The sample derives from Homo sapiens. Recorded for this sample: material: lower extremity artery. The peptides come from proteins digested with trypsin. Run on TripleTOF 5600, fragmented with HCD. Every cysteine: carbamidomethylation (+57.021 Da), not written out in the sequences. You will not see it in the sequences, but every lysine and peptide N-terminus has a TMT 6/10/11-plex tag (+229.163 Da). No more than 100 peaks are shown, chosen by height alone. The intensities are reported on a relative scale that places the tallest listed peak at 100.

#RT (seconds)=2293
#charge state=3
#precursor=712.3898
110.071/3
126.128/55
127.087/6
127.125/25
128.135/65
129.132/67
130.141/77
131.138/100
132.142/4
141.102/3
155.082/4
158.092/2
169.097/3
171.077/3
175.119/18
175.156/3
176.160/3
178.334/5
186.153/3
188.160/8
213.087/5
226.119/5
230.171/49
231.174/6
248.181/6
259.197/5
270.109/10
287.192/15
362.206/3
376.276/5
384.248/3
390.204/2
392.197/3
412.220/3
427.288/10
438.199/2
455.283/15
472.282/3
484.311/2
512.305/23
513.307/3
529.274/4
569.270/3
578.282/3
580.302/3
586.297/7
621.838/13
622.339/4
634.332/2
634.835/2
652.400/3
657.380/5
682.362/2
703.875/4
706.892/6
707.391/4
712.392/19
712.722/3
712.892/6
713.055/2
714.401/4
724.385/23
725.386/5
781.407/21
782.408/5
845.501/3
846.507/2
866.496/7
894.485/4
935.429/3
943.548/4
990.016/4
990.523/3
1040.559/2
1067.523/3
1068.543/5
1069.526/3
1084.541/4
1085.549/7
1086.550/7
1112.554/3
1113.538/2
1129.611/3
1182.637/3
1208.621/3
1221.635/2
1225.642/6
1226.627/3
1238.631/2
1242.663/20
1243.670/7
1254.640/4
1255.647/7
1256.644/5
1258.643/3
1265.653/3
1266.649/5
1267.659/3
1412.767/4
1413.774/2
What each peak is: reporter (131.138) | reporter (130.141) | reporter (129.132) | reporter (128.135) | reporter (126.128) | tag ion (230.171) | reporter (127.125) | b4 (512.305) | y10 (1242.663) | precursor+++ (712.392) | y1 (175.119) | b3 (455.283) | b1 (287.192) | y10++ (621.838) | a3 (427.288) | y10 13C (1243.670) | y6 (586.297) | y12++ (706.892) | y10-NH3 (1225.642) | tag ion 13C (231.174) | a1 (259.197) | internal-PAG (226.119) | internal-P[Oxidation]GEK (657.380) | reporter 13C (132.142) | y10++ 13C (622.339) | y7 (943.548) | y12 (1412.767) | y5 (529.274) | y12++ 13C (707.391) | internal-P[Oxidation]GEKG (714.401) | precursor+++ 13C (712.722) | b4 13C (513.307) | y7++ (472.282) | y9 (1129.611) | b2 (384.248) | y6-NH3 (569.270) | precursor+++ 13C2 (713.055) | y1-NH3 (158.092) | a4 (484.311) | y12 13C (1413.774)
Possible peptides:
#1 GPAGPNGIP[Oxidation]GEKGPAGER (confidence 90%)
Theoretical neutral mass: 2134.1537 Da | Precursor error: -2.8 ppm | Explained intensity: 72% | Source protein: Collagen alpha-1(III) chain (COL3A1, P02461) | Location: 492-509 | Residues the ladder does not order: P5-N6, G7-I8, G10-E11, P14-E17